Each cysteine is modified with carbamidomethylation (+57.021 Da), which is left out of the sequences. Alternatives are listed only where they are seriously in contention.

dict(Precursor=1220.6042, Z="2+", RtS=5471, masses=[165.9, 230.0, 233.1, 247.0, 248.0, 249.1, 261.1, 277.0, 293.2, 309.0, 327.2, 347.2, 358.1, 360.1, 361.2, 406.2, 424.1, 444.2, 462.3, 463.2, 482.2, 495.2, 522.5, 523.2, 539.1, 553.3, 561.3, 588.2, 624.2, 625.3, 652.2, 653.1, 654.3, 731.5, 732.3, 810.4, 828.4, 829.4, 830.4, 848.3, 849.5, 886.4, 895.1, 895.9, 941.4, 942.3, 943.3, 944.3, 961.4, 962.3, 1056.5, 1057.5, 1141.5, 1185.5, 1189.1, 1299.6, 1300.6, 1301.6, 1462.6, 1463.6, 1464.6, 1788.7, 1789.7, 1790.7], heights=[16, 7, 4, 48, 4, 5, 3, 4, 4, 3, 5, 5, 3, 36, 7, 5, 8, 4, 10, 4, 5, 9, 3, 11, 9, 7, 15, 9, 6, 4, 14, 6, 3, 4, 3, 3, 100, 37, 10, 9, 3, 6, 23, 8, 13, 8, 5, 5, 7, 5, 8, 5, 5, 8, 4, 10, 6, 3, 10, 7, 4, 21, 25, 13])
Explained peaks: 230.0 (b2-NH3) | 247.0 (b2) | 347.2 (y3) | 360.1 (b3) | 361.2 (b3 isotope) | 444.2 (y4-H2O) | 462.3 (y4) | 463.2 (y4 isotope) | 495.2 (a4) | 523.2 (b4) | 561.3 (y5) | 624.2 (a5) | 652.2 (b5) | 653.1 (b5 isotope) | 810.4 (y8-H2O) | 828.4 (y8) | 829.4 (y8 isotope) | 895.1 (y16++) | 941.4 (y9) | 942.3 (y9 isotope) | 961.4 (b8-NH3) | 962.3 (b8-NH3 isotope) | 1056.5 (y10) | 1057.5 (y10 isotope) | 1141.5 (b9) | 1185.5 (y11) | 1299.6 (y12) | 1300.6 (y12 isotope) | 1462.6 (y13) | 1463.6 (y13 isotope) | 1788.7 (y16) | 1789.7 (y16 isotope)
Top candidate: VM[+15.9949]IYEPTQYNEDIPGIVDSLK, very high, 99%
Monoisotopic mass: 2439.1879 Da
Matched intensity: 73%
Organism: Filifactor alocis
Order not shown by the fragments: V1-M2, P6-Q8, P14-I16, S19-K21

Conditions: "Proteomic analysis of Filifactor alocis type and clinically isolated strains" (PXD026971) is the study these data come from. The biological source of the sample is Filifactor alocis. Recorded for this sample: material: cells; medium: fastidious anaerobe agar; time: 3 days; extract: tryptic digest (PreOmics iST). Proteolysis: trypsin. Spectra were acquired by HCD fragmentation; the instrument was Orbitrap Fusion. MS2 resolution: low (0.5 m/z tolerance).